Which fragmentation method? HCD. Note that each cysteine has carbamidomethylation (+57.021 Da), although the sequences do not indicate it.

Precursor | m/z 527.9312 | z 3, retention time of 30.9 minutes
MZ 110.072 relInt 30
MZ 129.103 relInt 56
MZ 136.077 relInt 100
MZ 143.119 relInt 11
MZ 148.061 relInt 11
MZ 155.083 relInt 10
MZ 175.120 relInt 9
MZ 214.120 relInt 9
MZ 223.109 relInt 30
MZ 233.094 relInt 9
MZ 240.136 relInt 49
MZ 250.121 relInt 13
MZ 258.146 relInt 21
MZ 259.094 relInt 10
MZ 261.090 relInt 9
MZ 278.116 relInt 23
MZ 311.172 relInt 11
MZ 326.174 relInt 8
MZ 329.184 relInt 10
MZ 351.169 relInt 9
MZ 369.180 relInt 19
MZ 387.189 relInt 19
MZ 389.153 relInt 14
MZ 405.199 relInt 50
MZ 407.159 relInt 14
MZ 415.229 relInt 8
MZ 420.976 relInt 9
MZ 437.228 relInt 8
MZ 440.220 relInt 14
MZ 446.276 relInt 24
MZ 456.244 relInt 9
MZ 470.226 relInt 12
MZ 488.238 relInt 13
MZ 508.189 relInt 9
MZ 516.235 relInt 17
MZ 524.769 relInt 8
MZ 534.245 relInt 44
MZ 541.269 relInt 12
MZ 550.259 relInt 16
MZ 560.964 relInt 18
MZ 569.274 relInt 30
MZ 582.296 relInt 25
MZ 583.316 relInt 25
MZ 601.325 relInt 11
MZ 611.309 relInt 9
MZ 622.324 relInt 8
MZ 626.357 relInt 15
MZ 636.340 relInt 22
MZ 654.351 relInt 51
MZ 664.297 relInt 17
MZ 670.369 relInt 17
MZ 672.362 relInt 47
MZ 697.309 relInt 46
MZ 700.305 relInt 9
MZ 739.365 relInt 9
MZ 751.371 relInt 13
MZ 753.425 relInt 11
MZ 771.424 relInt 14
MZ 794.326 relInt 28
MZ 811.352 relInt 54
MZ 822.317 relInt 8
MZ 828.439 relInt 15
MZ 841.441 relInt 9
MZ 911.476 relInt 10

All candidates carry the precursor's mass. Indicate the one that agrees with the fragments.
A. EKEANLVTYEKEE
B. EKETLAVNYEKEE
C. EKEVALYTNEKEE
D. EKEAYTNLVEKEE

EKETLAVNYEKEE, labeled B.

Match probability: 99%
Ions assigned: 136.08 is imm. Y; 148.06 is y(1)+; 214.12 is int VN; 240.14 is b(2)-H2O+; 250.12 is int NY-CO; 258.15 is b(2)+; 259.09 is y(2)-H2O+; 278.12 is int NY; 369.18 is b(3)-H2O+; 387.19 is b(3)+; 405.20 is y(3)+; 407.16 is int NYE; 470.23 is b(4)-H2O+; 488.24 is b(4)+; 516.24 is y(4)-H2O+; 524.77 is b(9)++; 534.25 is y(4)+; 583.32 is b(5)-H2O+; 601.33 is b(5)+; 654.35 is b(6)-H2O+; 672.36 is b(6)+; 697.31 is y(5)+; 753.43 is b(7)-H2O+; 771.42 is b(7)+; 794.33 is y(6)-NH3+; 811.35 is y(6)+